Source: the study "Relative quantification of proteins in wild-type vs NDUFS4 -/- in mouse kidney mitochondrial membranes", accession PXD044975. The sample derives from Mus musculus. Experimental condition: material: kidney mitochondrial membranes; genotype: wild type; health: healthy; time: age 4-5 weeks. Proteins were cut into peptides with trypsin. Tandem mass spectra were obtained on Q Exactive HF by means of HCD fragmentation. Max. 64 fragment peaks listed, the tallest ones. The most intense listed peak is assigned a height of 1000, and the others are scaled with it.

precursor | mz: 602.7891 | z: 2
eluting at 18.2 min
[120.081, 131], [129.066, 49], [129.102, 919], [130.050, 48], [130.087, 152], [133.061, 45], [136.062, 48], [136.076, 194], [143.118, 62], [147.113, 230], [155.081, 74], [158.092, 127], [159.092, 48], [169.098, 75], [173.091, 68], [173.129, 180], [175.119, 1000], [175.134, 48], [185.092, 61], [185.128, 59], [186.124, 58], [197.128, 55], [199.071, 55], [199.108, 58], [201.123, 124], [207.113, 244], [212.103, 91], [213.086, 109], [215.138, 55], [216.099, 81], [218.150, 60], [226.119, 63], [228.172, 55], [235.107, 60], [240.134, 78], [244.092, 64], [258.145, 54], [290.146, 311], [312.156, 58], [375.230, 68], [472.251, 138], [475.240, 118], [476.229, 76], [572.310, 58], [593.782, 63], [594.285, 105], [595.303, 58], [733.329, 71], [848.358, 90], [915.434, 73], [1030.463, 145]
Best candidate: LSRDQWEDR
Estimated probability: 0.95
Modified residues: none
Elemental formula: C50H77N17O18
Monoisotopic mass: 1203.5632 Da
Share of listed intensity explained: 39%
Cleavages seen: 5 of 8
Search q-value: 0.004
Taxon: Mus musculus
Neutral mass: 1203.564 Da
Marked peaks: y1-NH3 158.09 | W immonium 159.09 | a2 173.13 | y1 175.12 | b2 201.12 | y2 290.15 | b4 472.25 | prec-H2O^2+ 593.78 | prec-NH3^2+ 594.29 | y5 733.33 | y6 848.36 | b7 915.43 | b8 1030.46